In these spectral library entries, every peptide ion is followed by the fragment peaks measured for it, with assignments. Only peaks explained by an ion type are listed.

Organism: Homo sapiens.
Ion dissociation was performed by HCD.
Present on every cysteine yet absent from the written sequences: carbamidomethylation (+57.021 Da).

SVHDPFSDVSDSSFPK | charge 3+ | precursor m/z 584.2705
129.102 81 y1-H2O
147.113 65 y1
157.061 69 int. SS-H2O
159.113 33 a2
175.071 63 int. SS
187.108 146 b2
203.066 138 int. SD
226.155 105 y2-H2O
244.165 619 y2
253.093 290 int. HD
306.156 71 b3-H2O
324.166 146 b3
385.677 73 b7²⁺
391.234 78 y3
434.185 93 b8-H2O²⁺
439.193 441 b4
443.190 95 b8²⁺
478.263 56 y4
536.248 73 b5
565.297 224 y5
680.326 336 y6
683.312 139 b6
749.346 35 y7-H2O
767.356 999 y7
770.349 69 b7
866.425 107 y8
885.372 509 b8
981.448 77 y9
Est. probability: 99%

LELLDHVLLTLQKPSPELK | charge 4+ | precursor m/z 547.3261
199.181 126 int. LL-CO
215.139 893 a2
227.102 115 int. PE
227.175 66 int. LL
242.150 36 int. LQ
243.134 517 b2
253.093 122 int. DH
260.196 356 y2
335.692 71 y6²⁺
340.187 112 int. PEL
352.159 73 int. DHV
366.176 77 int. LDH
411.185 118 int. PSPE
465.244 93 int. LDHV
479.263 40 int. LLDH
486.293 246 y4
524.272 42 int. PSPEL
570.838 38 y10²⁺
611.028 111 y16³⁺
648.720 243 y17³⁺
652.368 136 y6-H2O
670.377 999 y6
683.920 132 y12²⁺
691.737 107 y18³⁺
721.385 39 b6
733.449 41 y13²⁺
792.458 70 a7
798.470 217 y7
801.984 40 y14²⁺
820.457 116 b7
859.497 117 y15²⁺
905.549 102 a8
909.507 90 y8-NH3
926.532 103 y8
933.539 108 b8
1039.615 70 y9
1129.657 63 b10-H2O
1140.664 83 y10
1147.673 38 b10
Est. probability: 99%

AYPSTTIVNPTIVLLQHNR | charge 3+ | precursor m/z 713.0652
110.071 79 H immonium
136.076 914 Y immonium
157.097 309 int. PS-CO
167.081 172 int. PS-H2O
171.113 140 int. PT-CO
175.119 205 y1
181.097 155 int. PT-H2O
185.092 400 int. PS
185.164 197 int. IV-CO
187.144 314 int. TI-CO
199.108 70 int. PT
207.112 999 a2
212.103 56 int. NP
213.159 166 int. IV
214.118 127 int. VN
215.139 294 int. TI
235.107 172 b2
268.129 283 int. PST-H2O
286.139 97 int. PST
289.162 142 y2
294.180 84 int. PTI-H2O
312.191 59 int. PTI
327.202 65 int. IVN
387.186 234 int. PSTT
403.217 81 int. STTI
409.193 64 y3-NH3
411.260 78 int. PTIV
426.219 257 y3
500.271 178 int. PSTTI
537.251 72 y4-NH3
554.279 433 y4
599.338 199 int. PSTTIV
667.362 539 y5
780.446 576 y6
862.484 64 y7-NH3
879.515 655 y7
992.600 327 y8
1093.644 134 y9
1173.680 80 y10-NH3
1190.698 836 y10
1304.741 386 y11
1403.811 150 y12
1404.812 189 y12 iso1
Est. probability: 99%